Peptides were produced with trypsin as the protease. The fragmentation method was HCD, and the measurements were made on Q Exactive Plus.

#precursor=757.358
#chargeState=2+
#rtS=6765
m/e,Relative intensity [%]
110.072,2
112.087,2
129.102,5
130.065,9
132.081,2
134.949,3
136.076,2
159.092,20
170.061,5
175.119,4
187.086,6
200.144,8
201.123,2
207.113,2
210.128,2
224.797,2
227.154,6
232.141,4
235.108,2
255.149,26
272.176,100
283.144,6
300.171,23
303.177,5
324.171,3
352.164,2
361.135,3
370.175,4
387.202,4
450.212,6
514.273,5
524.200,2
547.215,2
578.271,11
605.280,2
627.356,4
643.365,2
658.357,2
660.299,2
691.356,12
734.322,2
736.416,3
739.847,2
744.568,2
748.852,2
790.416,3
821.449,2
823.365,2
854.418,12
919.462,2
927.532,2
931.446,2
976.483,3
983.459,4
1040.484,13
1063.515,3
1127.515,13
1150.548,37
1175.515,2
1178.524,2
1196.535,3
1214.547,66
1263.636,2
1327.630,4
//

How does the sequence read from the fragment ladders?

The precursor at m/z 757.358, charge 2+, has a neutral mass of 1512.701 Da.

y series, read from the C-terminus, starting from water plus a proton (19.018):
y1 175.119: +156.101 = R
y2 232.141: +57.022 = G
y3 303.177: +71.036 = A
y4 450.212: +147.035 = M(+15.99)
y5 578.271: +128.059 = Q
y6 691.356: +113.085 = L/I
y7 854.418: +163.062 = Y
y8 983.459: +129.041 = E
y9 1040.484: +57.025 = G
y10 1127.515: +87.031 = S
y11 1214.547: +87.032 = S
y12 1327.630: +113.083 = L/I
From the final y ion to the full peptide (MH+): 186.08 = W

b-ion series, N-terminus onward, starting at 1.007 (a proton):
b2 300.171: +299.164 = a gap consistent with L/I + W
b3 387.202: +87.031 = S
b 660.299: +273.097 = a gap consistent with S + W
b 823.365: +163.066 = Y

We match the spectrum to WISSGEYIQM(+15.99)AGR, calculated mass 1512.703 Da. Note that the steps do not separate L from I.

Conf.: 99%
Explained peaks:
  112.087 R-17 immonium
  136.076 Y immonium
  159.092 W immonium
  175.119 y1
  201.123 internal IS
  232.141 y2
  272.176 a2
  300.171 b2
  303.177 y3
  361.135 internal SSGE
  387.202 b3
  450.212 y4
  514.273 y5-64
  578.271 y5
  627.356 y6-64
  660.299 b6
  691.356 y6
  748.852 p-17(2+)
  790.416 y7-64
  823.365 b7
  854.418 y7
  919.462 y8-64
  976.483 y9-64
  983.459 y8
  1040.484 y9
  1063.515 y10-64
  1127.515 y10
  1150.548 y11-64
  1196.535 y11-18
  1214.547 y11
  1263.636 y12-64
  1327.630 y12